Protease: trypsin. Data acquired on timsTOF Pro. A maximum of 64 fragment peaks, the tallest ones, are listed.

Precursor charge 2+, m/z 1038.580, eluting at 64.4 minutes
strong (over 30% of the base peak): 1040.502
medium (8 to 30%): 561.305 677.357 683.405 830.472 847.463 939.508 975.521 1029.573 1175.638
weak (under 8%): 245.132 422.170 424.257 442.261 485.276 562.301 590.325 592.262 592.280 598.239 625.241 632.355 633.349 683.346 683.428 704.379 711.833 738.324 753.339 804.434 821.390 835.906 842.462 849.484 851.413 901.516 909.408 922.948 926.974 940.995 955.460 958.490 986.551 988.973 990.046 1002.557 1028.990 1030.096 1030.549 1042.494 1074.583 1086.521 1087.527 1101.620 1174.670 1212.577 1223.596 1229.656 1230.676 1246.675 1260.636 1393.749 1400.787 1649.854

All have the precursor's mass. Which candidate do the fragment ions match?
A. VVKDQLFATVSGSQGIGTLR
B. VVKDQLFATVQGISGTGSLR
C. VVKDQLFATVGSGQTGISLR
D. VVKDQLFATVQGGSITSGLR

Option B.

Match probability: 99%
Fragment assignments:
mz,ion
424.257,b4-H2O
442.261,b4
590.325,y6
677.357,y7
683.405,b6
830.472,b7
842.462,b17-H2O++
847.463,y9
901.516,b8
939.508,y18++
958.490,y10-NH3
975.521,y10
1002.557,b9
1029.573,p-H2O++
1074.583,y11
1101.620,b10
1175.638,y12
1229.656,y13-NH3
1246.675,y13
1393.749,y14